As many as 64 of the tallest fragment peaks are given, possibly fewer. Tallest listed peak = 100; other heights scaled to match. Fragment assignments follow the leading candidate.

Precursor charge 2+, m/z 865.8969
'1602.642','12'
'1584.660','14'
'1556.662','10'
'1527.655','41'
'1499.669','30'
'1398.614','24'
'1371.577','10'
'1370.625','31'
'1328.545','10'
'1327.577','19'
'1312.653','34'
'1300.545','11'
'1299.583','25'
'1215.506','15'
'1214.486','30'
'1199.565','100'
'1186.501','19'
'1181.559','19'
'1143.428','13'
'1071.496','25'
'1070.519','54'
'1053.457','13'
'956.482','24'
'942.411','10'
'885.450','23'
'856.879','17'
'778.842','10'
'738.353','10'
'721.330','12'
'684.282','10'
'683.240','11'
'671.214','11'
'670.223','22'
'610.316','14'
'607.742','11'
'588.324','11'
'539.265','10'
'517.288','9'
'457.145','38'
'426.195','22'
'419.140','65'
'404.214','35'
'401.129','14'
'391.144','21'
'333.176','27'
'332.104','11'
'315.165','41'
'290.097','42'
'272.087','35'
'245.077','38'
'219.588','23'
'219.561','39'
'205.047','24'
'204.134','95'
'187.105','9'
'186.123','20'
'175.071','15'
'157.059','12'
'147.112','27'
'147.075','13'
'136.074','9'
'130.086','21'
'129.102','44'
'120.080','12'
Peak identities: nothing assigned
Candidates, best first: none found

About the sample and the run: Peptides were generated by digestion with trypsin. Acquired on Q Exactive HF with HCD.